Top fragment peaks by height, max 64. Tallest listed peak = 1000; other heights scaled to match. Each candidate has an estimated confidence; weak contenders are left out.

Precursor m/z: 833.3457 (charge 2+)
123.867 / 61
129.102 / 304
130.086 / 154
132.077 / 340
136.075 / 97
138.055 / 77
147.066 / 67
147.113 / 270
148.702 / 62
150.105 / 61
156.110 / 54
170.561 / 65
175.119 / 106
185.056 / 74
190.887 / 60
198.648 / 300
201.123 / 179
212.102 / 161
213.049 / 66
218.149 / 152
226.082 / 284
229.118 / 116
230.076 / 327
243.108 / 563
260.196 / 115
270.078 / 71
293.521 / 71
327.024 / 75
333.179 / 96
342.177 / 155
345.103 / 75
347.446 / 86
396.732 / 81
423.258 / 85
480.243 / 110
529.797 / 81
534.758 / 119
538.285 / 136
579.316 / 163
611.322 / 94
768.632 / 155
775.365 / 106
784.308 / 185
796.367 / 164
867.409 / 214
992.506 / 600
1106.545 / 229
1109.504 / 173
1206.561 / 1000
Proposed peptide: DNDDPNQAEEDYIK
Estimated confidence: 99%
Calculated mass: 1664.6802 Da; Mass error: -2.0 ppm; Matched intensity: 38%
Identified fragments: 129.102: y1-18 | 130.086: y1-17 | 136.075: Y immonium | 147.113: y1 | 213.049: b2-17 | 230.076: b2 | 260.196: y2 | 345.103: b3 | 423.258: y3 | 538.285: y4 | 796.367: y6 | 867.409: y7 | 1109.504: y9 | 1206.561: y10

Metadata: The sample was prepared from Schistosoma mansoni. Protein cleavage by trypsin. Measured on Q Exactive HF.